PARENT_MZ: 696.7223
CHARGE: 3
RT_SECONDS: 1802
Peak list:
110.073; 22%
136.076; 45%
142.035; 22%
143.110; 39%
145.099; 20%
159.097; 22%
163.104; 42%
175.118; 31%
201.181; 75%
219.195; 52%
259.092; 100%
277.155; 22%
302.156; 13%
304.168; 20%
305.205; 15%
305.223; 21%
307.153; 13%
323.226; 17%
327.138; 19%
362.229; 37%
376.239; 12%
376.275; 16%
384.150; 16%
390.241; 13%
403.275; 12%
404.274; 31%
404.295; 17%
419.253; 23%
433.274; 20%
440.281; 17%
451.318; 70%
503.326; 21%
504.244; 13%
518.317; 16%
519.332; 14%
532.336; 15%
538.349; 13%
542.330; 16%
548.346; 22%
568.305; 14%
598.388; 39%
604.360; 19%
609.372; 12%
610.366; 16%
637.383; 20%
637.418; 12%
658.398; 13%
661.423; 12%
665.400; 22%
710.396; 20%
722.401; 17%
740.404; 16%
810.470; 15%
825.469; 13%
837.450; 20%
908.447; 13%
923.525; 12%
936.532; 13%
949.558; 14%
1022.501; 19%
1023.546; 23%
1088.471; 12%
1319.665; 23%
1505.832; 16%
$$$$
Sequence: [iTRAQ8plex]-VNFGNAN[Deamidated]LQGAVFK[iTRAQ8plex] 0.55; [iTRAQ8plex]-VNFGN[Deamidated]ANLQGAVFK[iTRAQ8plex] 0.40
From protein: Thylakoid lumenal 17.4 kDa protein (Ahy_A08g037986, A0A445BSA5); Protein positions: 200-213; Observed mass: 2087.145 Da
Assigned peaks (first sequence): 451.318: y1, 598.388: y2, 404.274: b1, 518.317: b2, 665.400: b3, 722.401: b4, 1022.501: b7, 376.239: y4-NH3++, 936.532: y6-NH3, 376.275: a1, 637.383: a3

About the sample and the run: Origin (species): Arachis hypogaea. Recorded for this sample: run type: fraction series; material: shell; extract: high-pH reversed-phase peptide fraction; itraq channels: mixed treatment conditions. The digesting enzyme was trypsin. Tandem mass spectra were obtained on TripleTOF 5600.